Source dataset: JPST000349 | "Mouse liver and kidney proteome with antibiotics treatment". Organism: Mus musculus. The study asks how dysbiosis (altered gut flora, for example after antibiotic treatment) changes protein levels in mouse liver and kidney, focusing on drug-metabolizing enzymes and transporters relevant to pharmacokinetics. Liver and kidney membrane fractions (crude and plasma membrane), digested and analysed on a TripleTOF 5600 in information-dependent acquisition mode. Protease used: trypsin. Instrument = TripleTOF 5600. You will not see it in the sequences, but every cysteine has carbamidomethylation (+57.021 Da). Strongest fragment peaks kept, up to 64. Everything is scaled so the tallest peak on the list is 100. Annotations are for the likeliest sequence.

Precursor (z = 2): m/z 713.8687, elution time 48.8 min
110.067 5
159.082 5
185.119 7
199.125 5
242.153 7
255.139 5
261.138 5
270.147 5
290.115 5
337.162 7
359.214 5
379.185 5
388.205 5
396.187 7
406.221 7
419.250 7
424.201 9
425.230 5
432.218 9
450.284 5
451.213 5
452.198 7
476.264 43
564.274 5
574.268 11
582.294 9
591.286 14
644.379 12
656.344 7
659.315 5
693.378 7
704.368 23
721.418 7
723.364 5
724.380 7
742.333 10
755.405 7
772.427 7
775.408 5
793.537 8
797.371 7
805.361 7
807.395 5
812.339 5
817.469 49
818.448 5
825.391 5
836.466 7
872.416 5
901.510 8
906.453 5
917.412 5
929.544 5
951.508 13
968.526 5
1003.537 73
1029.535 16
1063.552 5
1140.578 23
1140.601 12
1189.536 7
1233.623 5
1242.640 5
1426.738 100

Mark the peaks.
419.25 = y3, 476.26 = y4, 591.29 = y5, 704.37 = y6, 817.47 = y7, 1003.54 = y8, 1140.60 = y9, 424.20 = b4, 723.36 = b6, 574.27 = y5-NH3, 818.45 = b7-H2O, 1426.74 = precursor, 337.16 = AQH internal

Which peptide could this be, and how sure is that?
SAQHWLLDGFPR
Certainty: confident

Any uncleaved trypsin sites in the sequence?
Zero missed sites.

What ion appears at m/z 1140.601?
Ion y9 is the peak at m/z 1140.601: the last 9 residues (HWLLDGFPR), charge 1+.

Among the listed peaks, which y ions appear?
y3, y4, y5, y6, y7, y8 and y9.